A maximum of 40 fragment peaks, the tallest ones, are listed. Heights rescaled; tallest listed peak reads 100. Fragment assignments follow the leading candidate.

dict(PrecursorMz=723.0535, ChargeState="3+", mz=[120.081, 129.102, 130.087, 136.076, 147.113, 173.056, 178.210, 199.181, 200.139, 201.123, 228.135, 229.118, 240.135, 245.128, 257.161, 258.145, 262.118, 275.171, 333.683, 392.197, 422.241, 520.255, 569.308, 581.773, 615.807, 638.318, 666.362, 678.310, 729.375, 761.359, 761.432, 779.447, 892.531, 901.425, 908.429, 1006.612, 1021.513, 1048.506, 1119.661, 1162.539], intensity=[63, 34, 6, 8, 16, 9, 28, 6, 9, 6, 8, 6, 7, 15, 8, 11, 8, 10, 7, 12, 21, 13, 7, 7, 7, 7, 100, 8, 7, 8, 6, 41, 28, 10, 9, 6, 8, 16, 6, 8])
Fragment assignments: {"120.081": "immonium F", "129.102": "y1-H2O", "130.087": "y1-NH3", "147.113": "y1", "201.123": "int. DL-CO", "229.118": "int. DL", "245.128": "int. PF", "257.161": "y2-H2O", "258.145": "y2-NH3", "275.171": "y2", "333.683": "y5 2+", "392.197": "int. PFF", "422.241": "y3", "520.255": "int. PFFQ", "569.308": "y4", "581.773": "b9 2+", "638.318": "b10 2+", "666.362": "y5", "779.447": "y6", "892.531": "y7", "1162.539": "b9"}
Ranked matches:
#1 (ac)-EKKDEDLFN(deam)LLLPFFQK	0.50
#2 (ac)-EKKDEDLFNLLLPFFQK as its M+1 isotope	0.40
The extra dalton could be deamidation or an isotope peak.
Observed mass: 2166.139 Da

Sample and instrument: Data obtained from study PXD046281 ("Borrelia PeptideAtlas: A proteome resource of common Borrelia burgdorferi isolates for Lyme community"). The sample derives from Borreliella burgdorferi.